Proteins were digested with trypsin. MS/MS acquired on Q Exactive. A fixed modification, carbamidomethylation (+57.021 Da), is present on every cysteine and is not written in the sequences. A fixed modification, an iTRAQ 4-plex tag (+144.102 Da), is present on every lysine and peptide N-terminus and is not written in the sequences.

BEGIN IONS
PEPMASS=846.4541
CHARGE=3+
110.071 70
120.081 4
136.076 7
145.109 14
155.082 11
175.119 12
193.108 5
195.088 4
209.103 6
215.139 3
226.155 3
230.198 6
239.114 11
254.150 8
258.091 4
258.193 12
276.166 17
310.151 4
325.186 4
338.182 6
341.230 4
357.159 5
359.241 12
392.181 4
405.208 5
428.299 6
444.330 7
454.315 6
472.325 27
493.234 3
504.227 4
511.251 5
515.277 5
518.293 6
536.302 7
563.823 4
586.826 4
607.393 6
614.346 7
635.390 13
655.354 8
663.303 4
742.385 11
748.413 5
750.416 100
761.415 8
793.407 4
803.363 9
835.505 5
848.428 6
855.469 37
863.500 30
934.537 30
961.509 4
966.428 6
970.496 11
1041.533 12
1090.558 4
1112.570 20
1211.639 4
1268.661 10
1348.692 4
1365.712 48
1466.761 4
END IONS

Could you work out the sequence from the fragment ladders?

The uncharged mass of the precursor at m/z 846.4541 (3+) is 2536.340 Da.

y ions, from the C-terminus, starting at water plus a proton (19.018):
y1 175.119: +156.101 = R
y2 276.166: +101.047 = T
y3 405.208: +129.042 = E
y4 518.293: +113.085 = L/I
y5 655.354: +137.061 = H
y6 742.385: +87.031 = S
y7 855.469: +113.084 = L/I
y8 970.496: +115.027 = D
y9 1041.533: +71.037 = A
y10 1112.570: +71.037 = A
y11 1211.639: +99.069 = V
y12 1268.661: +57.022 = G
y13 1365.712: +97.051 = P
y14 1466.761: +101.049 = T
The last y ion falls 1070.59 short of MH+, which corresponds to residues left unassigned

b fragments, read from the N-terminus, starting with one proton (1.007):
b1 258.193: +257.186 = L/I with the terminal +144.10
b2 359.241: +101.048 = T
b3 472.325: +113.084 = L/I
b4 635.390: +163.065 = Y
b5 750.416: +115.026 = D
b6 863.500: +113.084 = L/I
b7 934.537: +71.037 = A

Between the cleavages of b 934.537 and y 1466.761, by the precursor mass: 137.06 = H

Matched peptide: LTLYDIAHTPGVAADLSHIETR. Calculated mass: 2536.341 Da. The masses do not tell L from I, so that choice is not read from the ladders.

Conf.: 0.99
Ions assigned:
mz,ion
110.071,imm(H)
136.076,imm(Y)
145.109,intact tag
155.082,int. PG
175.119,y1
209.103,int. AH
215.139,int. TL
230.198,a1
239.114,int. HT
254.150,int. PGV
258.193,b1
276.166,y2
310.151,int. AHT
325.186,int. PGVA
338.182,int. LSH
341.230,b2-H2O
359.241,b2
392.181,int. LYD
405.208,y3
444.330,a3
454.315,b3-H2O
472.325,b3
511.251,int. PGVAAD
518.293,y4
536.302,b8(2+)
586.826,b9(2+)
607.393,a4
635.390,b4
655.354,y5
742.385,y6
750.416,b5
793.407,y15-H2O(2+)
835.505,a6
855.469,y7
863.500,b6
934.537,b7
970.496,y8
1041.533,y9
1112.570,y10
1211.639,y11
1268.661,y12
1348.692,y13-NH3
1365.712,y13
1466.761,y14